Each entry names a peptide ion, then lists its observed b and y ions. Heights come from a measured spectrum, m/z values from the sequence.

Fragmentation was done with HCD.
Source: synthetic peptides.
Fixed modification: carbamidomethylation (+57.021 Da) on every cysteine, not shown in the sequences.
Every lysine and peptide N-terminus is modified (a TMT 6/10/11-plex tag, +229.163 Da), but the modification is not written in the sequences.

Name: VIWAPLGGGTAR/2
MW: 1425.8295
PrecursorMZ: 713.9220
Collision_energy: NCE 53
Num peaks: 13
175.119 38 y1
246.156 9 y2
329.239 100 b1
347.204 1 y3
404.225 2 y4
442.323 47 b2
461.247 2 y5
518.268 5 y6
628.402 17 b3
631.352 2 y7
699.439 10 b4
728.405 5 y8
799.442 3 y9

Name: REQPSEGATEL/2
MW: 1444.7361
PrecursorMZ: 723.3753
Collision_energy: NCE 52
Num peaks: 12
132.102 62 y1
261.145 2 y2
386.271 64 b1
414.232 36 b5 2+
478.754 68 b6 2+
507.264 62 b7 2+
515.314 100 b2
542.783 8 b8 2+
643.372 26 b3
827.457 9 b5
956.500 19 b6
1013.521 19 b7

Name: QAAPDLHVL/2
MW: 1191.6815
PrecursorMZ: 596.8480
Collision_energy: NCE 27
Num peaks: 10
231.170 1 y2
368.229 5 y3
481.313 9 y4
481.766 94 b7 2+
500.303 4 b3
531.301 52 b8 2+
597.356 100 b4
712.383 19 b5
825.467 22 b6
962.526 2 b7

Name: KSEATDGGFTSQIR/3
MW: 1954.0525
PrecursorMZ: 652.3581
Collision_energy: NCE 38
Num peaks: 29
175.119 48 y1
288.203 7 y2
294.218 8 b1 2+
337.734 6 b2 2+
402.255 47 b3 2+
416.262 17 y3
437.774 22 b4 2+
488.297 20 b5 2+
503.294 6 y4
545.811 100 b6 2+
574.322 6 b7 2+
587.428 4 b1
602.832 23 b8 2+
604.341 9 y5
676.367 18 b9 2+
726.890 8 b10 2+
751.410 3 y6
770.406 6 b11 2+
803.503 2 b3
808.431 6 y7
834.436 7 b12 2+
865.453 81 y8
874.540 2 b4
890.978 7 b13 2+
980.480 15 y9
1081.527 5 y10
1152.564 5 y11
1281.607 2 y12
1368.639 4 y13

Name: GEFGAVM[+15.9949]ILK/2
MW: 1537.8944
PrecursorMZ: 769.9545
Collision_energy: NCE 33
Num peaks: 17
287.192 17 b1
376.276 100 y1
416.234 78 b2
489.360 56 y2
563.303 36 b3
602.444 30 y3
620.324 28 b4
691.361 69 b5
749.479 17 y4
790.430 68 b6
848.548 9 y5
919.585 4 y6
937.465 19 b7
976.606 11 y7
1050.549 15 b8
1123.675 7 y8
1163.633 14 b9